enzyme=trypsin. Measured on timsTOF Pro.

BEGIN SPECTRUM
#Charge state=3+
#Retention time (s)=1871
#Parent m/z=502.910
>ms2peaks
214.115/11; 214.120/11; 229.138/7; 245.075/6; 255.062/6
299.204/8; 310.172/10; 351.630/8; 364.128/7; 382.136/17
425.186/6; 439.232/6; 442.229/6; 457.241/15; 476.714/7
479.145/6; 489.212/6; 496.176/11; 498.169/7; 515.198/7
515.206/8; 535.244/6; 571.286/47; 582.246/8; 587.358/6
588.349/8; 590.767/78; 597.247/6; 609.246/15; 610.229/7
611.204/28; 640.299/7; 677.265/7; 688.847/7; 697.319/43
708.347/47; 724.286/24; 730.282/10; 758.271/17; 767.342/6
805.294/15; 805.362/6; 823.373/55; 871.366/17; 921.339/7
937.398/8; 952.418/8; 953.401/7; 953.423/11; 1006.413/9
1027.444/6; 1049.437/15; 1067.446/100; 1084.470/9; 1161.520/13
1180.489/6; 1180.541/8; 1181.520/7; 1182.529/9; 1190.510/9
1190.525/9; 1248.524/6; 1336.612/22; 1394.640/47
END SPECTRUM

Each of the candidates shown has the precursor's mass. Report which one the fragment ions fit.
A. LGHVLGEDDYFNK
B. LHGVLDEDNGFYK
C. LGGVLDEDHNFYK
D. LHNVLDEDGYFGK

C: LGGVLDEDHNFYK.

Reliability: very strong
Marked peaks: y2+ at 310.17 | y3+ at 457.24 | y4+ at 571.29 | y5+ at 708.35 | y6+ at 823.37 | y7+ at 952.42 | y7++ at 476.71 | y8+ at 1067.45 | y9+ at 1180.54 | y9++ at 590.77 | y10++ at 640.30 | y11+ at 1336.61 | y12++ at 697.32 | y3-H2O+ at 439.23 | y6-H2O+ at 805.36 | y8-H2O+ at 1049.44 | y9-NH3++ at 582.25 | int(GGV) at 214.12 | int(DE) at 245.08 | int(EDH) at 382.14 | int(EDHN) at 496.18